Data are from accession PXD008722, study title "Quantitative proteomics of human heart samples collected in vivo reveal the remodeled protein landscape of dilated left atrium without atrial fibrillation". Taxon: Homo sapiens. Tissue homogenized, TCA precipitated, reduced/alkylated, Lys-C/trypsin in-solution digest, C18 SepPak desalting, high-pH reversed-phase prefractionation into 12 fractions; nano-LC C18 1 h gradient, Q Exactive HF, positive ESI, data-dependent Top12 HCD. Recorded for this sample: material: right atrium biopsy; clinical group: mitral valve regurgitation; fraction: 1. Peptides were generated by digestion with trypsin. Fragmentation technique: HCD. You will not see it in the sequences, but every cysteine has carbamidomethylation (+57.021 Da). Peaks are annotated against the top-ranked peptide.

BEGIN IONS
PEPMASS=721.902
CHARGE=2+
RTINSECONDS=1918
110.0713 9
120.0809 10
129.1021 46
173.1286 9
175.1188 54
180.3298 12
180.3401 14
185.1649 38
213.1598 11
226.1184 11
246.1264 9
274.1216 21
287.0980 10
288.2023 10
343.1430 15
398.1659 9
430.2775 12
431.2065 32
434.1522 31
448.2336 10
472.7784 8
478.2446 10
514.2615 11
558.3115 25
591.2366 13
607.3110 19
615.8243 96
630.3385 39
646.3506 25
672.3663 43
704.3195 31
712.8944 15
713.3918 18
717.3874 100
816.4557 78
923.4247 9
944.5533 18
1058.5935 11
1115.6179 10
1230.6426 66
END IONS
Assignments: y7 = 717.3874; y12^2 = 615.8243; y8 = 816.4557; y12 = 1230.6426; y1 = 175.1188; y13^2 = 672.3663; a2 = 185.1649; y6 = 646.3506; y11^2 = 558.3115; y12-17^2 = 607.3110; y9 = 944.5533; precursor-17^2 = 713.3918; precursor-18^2 = 712.8944; y4 = 430.2775; b2 = 213.1598; y10 = 1058.5935; internal N[Deamidated]GN = 287.0980; y11 = 1115.6179; y9^2 = 472.7784
Suggested sequence: VLN[Deamidated]GNKVASEALAR 99%
Modified residues: deamidation on N3; Monoisotopic mass: 1441.7889 Da; Matched intensity: 65%; Bond coverage: 10 of 13; Source protein: Inositol polyphosphate 1-phosphatase (INPP1, P49441); Residues: 110-123; Residues the ladder does not order: S9-E10, A11-A13